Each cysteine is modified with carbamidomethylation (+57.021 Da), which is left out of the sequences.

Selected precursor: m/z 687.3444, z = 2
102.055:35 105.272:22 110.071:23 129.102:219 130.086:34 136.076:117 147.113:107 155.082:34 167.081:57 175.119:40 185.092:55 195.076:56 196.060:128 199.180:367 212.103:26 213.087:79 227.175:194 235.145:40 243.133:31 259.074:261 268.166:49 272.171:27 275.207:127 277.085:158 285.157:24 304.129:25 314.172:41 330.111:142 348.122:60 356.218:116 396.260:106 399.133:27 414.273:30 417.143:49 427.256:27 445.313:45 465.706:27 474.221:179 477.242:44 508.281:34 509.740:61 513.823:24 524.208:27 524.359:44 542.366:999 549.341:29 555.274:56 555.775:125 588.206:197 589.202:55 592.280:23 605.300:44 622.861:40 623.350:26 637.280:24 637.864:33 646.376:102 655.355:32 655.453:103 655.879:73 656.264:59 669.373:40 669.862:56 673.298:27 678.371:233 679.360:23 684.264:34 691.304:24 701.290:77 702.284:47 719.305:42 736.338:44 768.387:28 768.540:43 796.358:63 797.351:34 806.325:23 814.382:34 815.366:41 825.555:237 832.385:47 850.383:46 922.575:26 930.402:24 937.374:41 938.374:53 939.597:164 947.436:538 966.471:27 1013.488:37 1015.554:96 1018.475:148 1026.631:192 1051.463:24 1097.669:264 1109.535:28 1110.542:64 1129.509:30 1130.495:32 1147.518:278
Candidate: LIEAPNMQSNTR, high, 99%
Mods: none
Elemental formula: C56H96N18O20S
Matched intensity: 27%
Bonds covered: 8 of 11
Measured neutral mass: 1372.674 Da
Order not shown by the fragments: S9-T11
Matched peaks: 947.436 [y8], 199.180 [a2], 1147.518 [y10], 227.175 [b2], 474.221 [y8 2+], 1018.475 [y9], 356.218 [b3], 509.740 [y9 2+], 850.383 [y7], 477.242 [y4], 605.300 [y5], 736.338 [y6], 314.172 [int. IEA], 175.119 [y1], 102.055 [Imm-E], 1130.495 [y10-NH3], 1129.509 [y10-H2O], 966.471 [b9-H2O], 427.256 [b4], 465.706 [y8-NH3 2+], 930.402 [y8-NH3]
Further peaks fit a co-eluting peptide: EM(ox)ASNGLIPGIKK (2+), giving 147.113 [y1], 275.207 [y2], 277.085 [b2], 348.122 [b3], 445.313 [y4], 542.366 [y5], 655.453 [y6], 719.305 [b7], 825.555 [y8], 832.385 [b8], 939.597 [y9], 1026.631 [y10], 1097.669 [y11]

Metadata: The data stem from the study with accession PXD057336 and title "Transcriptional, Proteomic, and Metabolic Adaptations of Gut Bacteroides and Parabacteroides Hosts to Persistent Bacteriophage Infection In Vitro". Enzyme: trypsin. MS/MS on Orbitrap Exploris 480, fragmentation by HCD.